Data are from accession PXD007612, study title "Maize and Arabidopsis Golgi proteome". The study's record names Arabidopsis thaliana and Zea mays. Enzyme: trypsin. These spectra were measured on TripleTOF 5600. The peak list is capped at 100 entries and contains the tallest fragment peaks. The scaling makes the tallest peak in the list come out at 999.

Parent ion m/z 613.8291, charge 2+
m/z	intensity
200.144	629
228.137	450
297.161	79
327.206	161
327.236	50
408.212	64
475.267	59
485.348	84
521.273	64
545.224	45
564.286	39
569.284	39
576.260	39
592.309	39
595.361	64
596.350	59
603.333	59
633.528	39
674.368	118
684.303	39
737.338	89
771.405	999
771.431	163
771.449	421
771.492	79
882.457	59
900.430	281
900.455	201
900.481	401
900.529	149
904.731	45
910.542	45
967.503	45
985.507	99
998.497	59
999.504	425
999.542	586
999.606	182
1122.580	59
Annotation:
- 200.144: a2
- 228.137: b2
- 297.161: internal PAQ
- 327.206: b3
- 475.267: y4
- 603.333: y5
- 674.368: y6
- 771.405: y7
- 882.457: y8-H2O
- 900.455: y8
- 999.504: y9
Best candidate: NIVEPAQQATR
Confidence: near certain, 99%
PTMs: none
Error: +1.7 ppm
Share of listed intensity explained: 49%
Bond coverage: 6 of 10
Order not fixed by the main ion series: N1-I2, Q8-R11